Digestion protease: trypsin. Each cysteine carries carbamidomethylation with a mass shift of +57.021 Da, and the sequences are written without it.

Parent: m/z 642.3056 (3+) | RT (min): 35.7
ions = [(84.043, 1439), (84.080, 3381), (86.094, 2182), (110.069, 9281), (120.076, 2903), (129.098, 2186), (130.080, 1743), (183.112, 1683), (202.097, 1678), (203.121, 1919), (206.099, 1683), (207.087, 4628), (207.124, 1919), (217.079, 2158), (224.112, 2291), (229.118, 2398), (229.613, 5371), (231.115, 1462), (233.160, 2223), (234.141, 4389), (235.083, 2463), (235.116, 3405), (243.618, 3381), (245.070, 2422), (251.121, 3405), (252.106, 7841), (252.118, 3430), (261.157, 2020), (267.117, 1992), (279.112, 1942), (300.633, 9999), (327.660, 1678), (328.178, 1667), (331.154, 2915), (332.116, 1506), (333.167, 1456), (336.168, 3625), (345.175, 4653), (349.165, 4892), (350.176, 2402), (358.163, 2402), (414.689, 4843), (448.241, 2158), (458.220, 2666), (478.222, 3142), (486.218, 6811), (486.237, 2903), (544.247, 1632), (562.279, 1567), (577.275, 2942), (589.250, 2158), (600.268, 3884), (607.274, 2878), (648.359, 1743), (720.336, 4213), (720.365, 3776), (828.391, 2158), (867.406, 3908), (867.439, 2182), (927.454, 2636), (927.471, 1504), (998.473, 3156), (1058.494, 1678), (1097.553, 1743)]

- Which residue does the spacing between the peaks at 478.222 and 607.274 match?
  The separation is 129.052, consistent with glutamate (E) at residue mass 129.043.

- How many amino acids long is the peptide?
  Number of residues: 16.

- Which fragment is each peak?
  {"b5²⁺": 300.633, "imm(H)": 110.069, "b2": 252.106, "b4": 486.218, "b3": 349.165, "b7²⁺": 414.689, "y3-H2O": 345.175, "y2": 234.141, "y6": 720.336, "y7": 867.406, "b5": 600.268, "imm(K-NH3)": 84.080, "b4²⁺": 243.618, "y8": 998.473, "y4": 478.222, "PHNVE internal": 577.275, "b3-H2O": 331.154, "y5": 607.274, "b8": 927.454, "b2-NH3": 235.083, "b6²⁺": 350.176, "LED internal": 358.163, "VE internal": 229.118, "a2": 224.112, "imm(L/I)": 86.094, "PHNV internal": 448.241, "y5-H2O": 589.250, "b7": 828.391, "VM-CO internal": 203.121, "y9": 1097.553, "b9": 1058.494, "DES internal": 332.116, "VM internal": 231.115, "imm(E-H2O)": 84.043}

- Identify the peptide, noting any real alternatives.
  {"HNPHNVEVMFLEDESK": "confident"}

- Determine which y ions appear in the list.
  y2, y4, y5, y6, y7, y8 and y9.

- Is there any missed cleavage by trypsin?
  Count: 0.